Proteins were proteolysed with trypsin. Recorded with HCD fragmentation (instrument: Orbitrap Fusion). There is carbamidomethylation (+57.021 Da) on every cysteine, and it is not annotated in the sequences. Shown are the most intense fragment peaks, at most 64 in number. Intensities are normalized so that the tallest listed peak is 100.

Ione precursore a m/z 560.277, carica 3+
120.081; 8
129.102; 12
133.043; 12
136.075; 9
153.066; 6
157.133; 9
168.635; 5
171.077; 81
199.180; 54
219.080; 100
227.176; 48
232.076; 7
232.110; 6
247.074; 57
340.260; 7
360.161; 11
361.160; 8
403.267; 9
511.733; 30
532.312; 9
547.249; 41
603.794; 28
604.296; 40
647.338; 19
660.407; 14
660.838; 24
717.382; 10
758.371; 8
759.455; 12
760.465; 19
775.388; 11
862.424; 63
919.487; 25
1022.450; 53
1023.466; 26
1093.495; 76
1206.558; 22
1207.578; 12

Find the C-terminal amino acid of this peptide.
Lysine (K).

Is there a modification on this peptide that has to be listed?
No, there is none to report.

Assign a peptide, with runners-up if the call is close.
DMLLLACSQDEQKK
Chance of being right: 99%
Not ruled out: nothing close

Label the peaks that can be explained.
219.080 a2
1093.495 y9
862.424 y7
247.074 b2
199.180 internal LL-28
1022.450 y8
227.176 internal LL
547.249 y9(2+)
604.296 y10(2+)+i
511.733 y8(2+)
603.794 y10(2+)
1206.558 y10
647.338 y5
133.043 Imm-C(cam)
129.102 y1-18
775.388 y6
360.161 b3
532.312 y4
403.267 y3
758.371 y6-17
340.260 internal LLL
232.076 internal AC

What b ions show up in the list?
b2 and b3.

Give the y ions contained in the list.
y3, y4, y5, y6, y7, y8, y9 and y10.